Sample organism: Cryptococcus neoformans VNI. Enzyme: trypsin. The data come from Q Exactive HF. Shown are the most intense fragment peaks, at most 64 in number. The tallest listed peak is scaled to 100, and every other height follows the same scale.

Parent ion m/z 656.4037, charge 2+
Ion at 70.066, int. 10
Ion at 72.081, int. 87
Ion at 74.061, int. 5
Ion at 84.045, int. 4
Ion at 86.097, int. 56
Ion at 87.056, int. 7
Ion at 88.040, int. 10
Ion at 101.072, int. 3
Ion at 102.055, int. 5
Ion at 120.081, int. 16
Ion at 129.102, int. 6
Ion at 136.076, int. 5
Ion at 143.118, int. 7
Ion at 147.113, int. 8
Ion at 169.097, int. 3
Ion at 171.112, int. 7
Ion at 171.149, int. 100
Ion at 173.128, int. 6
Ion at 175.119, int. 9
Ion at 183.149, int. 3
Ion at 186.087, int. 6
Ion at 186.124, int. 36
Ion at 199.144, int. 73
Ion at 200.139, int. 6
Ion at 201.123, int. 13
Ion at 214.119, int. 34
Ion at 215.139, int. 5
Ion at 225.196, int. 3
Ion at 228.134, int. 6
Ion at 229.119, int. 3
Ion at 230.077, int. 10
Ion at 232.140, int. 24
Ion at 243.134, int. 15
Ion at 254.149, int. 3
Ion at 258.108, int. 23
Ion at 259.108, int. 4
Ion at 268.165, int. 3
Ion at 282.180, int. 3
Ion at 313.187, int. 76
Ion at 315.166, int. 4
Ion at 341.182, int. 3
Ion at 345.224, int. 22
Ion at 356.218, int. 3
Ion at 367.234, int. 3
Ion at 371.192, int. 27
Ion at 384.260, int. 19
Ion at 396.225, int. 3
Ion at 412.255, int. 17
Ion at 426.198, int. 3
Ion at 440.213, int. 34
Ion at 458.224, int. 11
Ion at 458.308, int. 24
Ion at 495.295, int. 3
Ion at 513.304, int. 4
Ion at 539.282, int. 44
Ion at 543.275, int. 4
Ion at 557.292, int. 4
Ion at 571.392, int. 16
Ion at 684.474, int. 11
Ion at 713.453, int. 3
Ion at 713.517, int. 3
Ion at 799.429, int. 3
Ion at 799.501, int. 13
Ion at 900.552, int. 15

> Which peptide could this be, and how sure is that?
VVNVTDLLILGR (high)

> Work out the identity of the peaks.
175.119,y1
232.140,y2
345.224,y3
458.308,y4
571.392,y5
684.474,y6
799.501,y7
900.552,y8
199.144,b2
313.187,b3
412.255,b4
513.304,b5
495.295,b5-H2O
171.149,a2
384.260,a4
143.118,internal LG-CO
171.112,internal LG
173.128,internal VT-CO
186.124,internal VN-CO
201.123,internal VT
214.119,internal VN
229.119,internal DL
315.166,internal NVT
72.081,imm. V
74.061,imm. T
86.097,imm. L/I
87.056,imm. N
88.040,imm. D

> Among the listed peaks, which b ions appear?
b2, b3, b4 and b5.